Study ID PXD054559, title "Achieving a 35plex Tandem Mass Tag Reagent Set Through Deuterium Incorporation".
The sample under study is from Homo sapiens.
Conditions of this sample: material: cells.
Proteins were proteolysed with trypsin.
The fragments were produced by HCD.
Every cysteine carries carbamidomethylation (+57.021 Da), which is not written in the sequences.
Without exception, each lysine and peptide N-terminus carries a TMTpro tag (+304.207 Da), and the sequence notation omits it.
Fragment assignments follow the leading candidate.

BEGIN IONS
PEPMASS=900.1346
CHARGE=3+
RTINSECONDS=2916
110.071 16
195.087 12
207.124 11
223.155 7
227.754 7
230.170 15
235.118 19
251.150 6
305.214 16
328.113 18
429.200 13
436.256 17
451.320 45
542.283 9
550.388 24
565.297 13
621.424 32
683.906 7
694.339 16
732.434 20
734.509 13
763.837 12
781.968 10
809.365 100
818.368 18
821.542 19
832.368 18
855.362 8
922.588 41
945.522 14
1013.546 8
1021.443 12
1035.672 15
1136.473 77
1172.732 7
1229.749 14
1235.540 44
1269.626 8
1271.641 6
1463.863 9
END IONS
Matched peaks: 110.071 imm. H, 195.087 internal-HG, 207.124 internal-PH-CO, 223.155 internal-HI-CO, 235.118 internal-PH, 251.150 internal-HI, 305.214 whole tag, 328.113 internal-DPD, 429.200 internal-PHGH, 436.256 b1, 451.320 y1, 542.283 internal-PHGHI, 550.388 y2, 565.297 b2, 621.424 y3, 683.906 y10++, 694.339 b3, 732.434 y11++, 734.509 y4, 763.837 b11++, 781.968 y12++, 809.365 b4, 821.542 y5, 832.368 b12++, 922.588 y6, 945.522 y15++, 1021.443 b6, 1035.672 y7, 1136.473 b7, 1172.732 y8, 1229.749 y9, 1235.540 b8, 1463.863 y11
Peptide matches:
1. MEEDPDDVPHGHITSLAVK	0.99
Modified residues: only the fixed ones | Source protein: N-alpha-acetyltransferase 10 (NAA10, P41227) | Position in protein: 60-78 | Protein's organism: Homo sapiens | Neutral mass: 2697.382 Da | Order not shown by the fragments: P5-D6